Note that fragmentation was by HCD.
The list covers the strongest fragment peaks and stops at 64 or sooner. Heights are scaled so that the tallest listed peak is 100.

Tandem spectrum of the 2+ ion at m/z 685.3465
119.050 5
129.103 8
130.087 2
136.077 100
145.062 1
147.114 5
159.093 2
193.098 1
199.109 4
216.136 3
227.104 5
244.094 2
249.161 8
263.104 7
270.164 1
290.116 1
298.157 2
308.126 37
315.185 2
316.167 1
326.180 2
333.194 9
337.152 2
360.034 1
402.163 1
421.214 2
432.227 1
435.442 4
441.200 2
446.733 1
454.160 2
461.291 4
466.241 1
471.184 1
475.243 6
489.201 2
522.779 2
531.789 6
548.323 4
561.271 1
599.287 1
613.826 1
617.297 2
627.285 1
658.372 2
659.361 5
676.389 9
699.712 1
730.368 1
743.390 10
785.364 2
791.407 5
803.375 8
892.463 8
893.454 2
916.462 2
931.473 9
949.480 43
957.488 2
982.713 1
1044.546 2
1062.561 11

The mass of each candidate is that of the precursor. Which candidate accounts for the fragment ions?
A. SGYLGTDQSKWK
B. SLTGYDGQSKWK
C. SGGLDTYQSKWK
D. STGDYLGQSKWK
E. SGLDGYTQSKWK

SGYLGTDQSKWK, listed as A. Number of matched b and y ions: 15 for A, 5 for B, 6 for C, 5 for D and 6 for E.

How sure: 99%
Ion assignments: y1-H2O (129.103), y1-NH3 (130.087), imm. Y (136.077), b2 (145.062), y1 (147.114), imm. W (159.093), int(SK) (216.136), int(DQ) (244.094), b3-H2O (290.116), b3 (308.126), y2-H2O (315.185), y2-NH3 (316.167), y2 (333.194), int(GTDQ) (402.163), b4 (421.214), y7^2 (446.733), y3 (461.291), y8-H2O^2 (466.241), y8^2 (475.243), y9-H2O^2 (522.779), y9^2 (531.789), y4 (548.323), b6-H2O (561.271), y5-H2O (658.372), y5-NH3 (659.361), y5 (676.389), y6 (791.407), y7 (892.463), y8-H2O (931.473), y8 (949.480), y9-H2O (1044.546), y9 (1062.561)